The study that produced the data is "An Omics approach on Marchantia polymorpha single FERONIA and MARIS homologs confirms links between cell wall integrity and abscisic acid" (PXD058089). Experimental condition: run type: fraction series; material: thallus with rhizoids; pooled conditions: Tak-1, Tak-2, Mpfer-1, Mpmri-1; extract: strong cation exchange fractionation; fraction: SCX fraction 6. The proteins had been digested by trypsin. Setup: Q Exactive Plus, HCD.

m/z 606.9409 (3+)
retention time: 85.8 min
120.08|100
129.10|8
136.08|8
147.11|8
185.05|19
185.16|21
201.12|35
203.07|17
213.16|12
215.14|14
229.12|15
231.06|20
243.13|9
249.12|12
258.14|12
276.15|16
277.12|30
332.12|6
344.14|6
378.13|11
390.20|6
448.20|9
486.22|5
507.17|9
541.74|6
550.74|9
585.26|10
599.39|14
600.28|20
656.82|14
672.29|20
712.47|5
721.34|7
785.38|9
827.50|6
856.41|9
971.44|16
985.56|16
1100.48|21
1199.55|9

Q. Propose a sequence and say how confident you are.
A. DDFEIVEDALSHGDEK
Confidence: 99%
Lower-ranked matches: -

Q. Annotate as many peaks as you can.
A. imm. F (120.08); y1-H2O (129.10); y1 (147.11); internal IV-CO (185.16); internal LS (201.12); a2 (203.07); internal IV (213.16); internal EI-CO (215.14); internal VE (229.12); b2 (231.06); internal EI (243.13); internal FE-CO (249.12); y2-H2O (258.14); y2 (276.15); internal FE (277.12); internal VED (344.14); b3 (378.13); internal FEI (390.20); y4 (448.20); y9²⁺ (486.22); b4 (507.17); y10-H2O²⁺ (541.74); y10²⁺ (550.74); y5 (585.26); y11²⁺ (600.28); y12²⁺ (656.82); y6 (672.29); y13²⁺ (721.34); y7 (785.38); y8 (856.41); y9 (971.44); y10 (1100.48); y11 (1199.55)